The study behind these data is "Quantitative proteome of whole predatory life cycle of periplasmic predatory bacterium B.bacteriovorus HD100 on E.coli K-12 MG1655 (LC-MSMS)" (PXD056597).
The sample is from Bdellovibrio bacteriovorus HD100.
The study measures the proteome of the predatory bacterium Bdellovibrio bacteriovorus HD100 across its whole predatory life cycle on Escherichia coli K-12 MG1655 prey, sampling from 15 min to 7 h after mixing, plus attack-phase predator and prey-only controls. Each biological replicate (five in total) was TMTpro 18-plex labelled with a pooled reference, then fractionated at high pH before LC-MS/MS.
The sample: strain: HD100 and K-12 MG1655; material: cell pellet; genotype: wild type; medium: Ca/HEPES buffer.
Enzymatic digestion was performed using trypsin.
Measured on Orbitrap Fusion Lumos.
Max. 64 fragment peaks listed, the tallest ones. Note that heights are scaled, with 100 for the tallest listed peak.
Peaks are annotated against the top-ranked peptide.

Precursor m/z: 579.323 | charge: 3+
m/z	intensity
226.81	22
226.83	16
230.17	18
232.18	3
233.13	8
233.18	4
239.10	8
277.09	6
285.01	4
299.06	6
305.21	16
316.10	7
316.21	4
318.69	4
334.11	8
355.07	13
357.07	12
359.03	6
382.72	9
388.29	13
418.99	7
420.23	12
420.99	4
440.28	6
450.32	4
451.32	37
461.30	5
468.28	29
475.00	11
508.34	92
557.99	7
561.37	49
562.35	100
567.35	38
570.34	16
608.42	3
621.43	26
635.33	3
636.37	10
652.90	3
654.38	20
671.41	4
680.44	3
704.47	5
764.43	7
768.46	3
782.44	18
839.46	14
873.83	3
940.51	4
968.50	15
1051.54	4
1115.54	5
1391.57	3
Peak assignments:
451.32  y1 +K[+304.2071]
508.34  y2 +G
621.43  y3 +I
768.46  y4 +M[+15.9949]
468.28  b1 +[+304.2071]-Y
567.35  b2 +V
654.38  b3 +S
782.44  b4 +Q
839.46  b5 +G
968.50  b6 +E
1115.54  b7 +M[+15.9949]
704.47  y4-CH4SO
636.37  b3-H2O
764.43  b4-H2O
1051.54  b7-CH4SO
440.28  a1
557.99  prec-CH4SO+++
277.09  int EM[+15.9949]
316.10  int GEM[+15.9949]-H2O
334.11  int GEM[+15.9949]
305.21  whole tag
ID: [+304.2071]-YVSQGEM[+15.9949]IGK[+304.2071]
How sure: almost certain
Modified residues: a TMTpro tag on the N-terminus, oxidation on M7 and a TMTpro tag on K10 | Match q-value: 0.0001 | Protein's organism: Bdellovibrio bacteriovorus | Precursor neutral mass: 1734.947 Da | Residues whose order the peaks leave open: none